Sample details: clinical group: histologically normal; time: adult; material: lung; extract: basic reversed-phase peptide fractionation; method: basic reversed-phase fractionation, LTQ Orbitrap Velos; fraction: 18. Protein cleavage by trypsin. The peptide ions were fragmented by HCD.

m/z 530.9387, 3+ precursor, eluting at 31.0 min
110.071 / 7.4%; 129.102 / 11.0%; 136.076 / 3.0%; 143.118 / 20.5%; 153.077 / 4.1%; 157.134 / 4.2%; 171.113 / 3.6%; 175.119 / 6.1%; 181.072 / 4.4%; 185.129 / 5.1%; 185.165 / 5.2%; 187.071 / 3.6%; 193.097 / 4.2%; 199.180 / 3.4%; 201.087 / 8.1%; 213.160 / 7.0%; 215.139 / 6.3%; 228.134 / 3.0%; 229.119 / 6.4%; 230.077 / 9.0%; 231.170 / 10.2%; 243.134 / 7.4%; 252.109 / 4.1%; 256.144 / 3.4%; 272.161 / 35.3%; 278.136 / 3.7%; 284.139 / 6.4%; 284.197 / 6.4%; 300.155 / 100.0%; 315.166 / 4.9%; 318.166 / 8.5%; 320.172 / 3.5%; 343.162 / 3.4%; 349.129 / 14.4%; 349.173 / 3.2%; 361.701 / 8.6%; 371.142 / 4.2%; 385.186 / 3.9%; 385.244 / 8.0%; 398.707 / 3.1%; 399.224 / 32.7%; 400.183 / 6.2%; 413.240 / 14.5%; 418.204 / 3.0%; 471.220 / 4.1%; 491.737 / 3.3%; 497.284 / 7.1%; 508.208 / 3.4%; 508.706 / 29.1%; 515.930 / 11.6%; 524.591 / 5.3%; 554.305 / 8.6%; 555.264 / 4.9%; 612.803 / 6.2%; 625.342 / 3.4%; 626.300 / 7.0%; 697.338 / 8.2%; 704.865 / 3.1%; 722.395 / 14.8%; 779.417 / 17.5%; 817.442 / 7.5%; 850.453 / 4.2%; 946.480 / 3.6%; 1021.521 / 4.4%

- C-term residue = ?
  Arginine, written R.

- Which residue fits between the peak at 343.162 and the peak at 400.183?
  The gap comes to 57.021. The residue that fits is glycine (G), residue mass 57.021.

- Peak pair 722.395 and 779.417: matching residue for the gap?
  The distance between the peaks is 57.022, which fits the residue mass of glycine (G), 57.021.

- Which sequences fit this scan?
  - [Carbamyl]-GEIGAVGNAGPAGPAGPR (99%)

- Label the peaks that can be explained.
  y9 at 779.417 | y8 at 722.395 | b2 at 230.077 | y8++ at 361.701 | y6 at 554.305 | y5 at 497.284 | b4 at 400.183 | y1 at 175.119 | a3 at 315.166 | y12 at 1021.521 | y10 at 850.453 | b5 at 471.220 | b3 at 343.162 | y7 at 625.342

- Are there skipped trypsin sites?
  Count: 0.

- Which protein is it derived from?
  Collagen alpha-2(I) chain (COL1A2, P08123), residues 265 to 282.

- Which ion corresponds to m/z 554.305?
  m/z 554.305, ion y6, the last 6 residues (GPAGPR), charge 1+.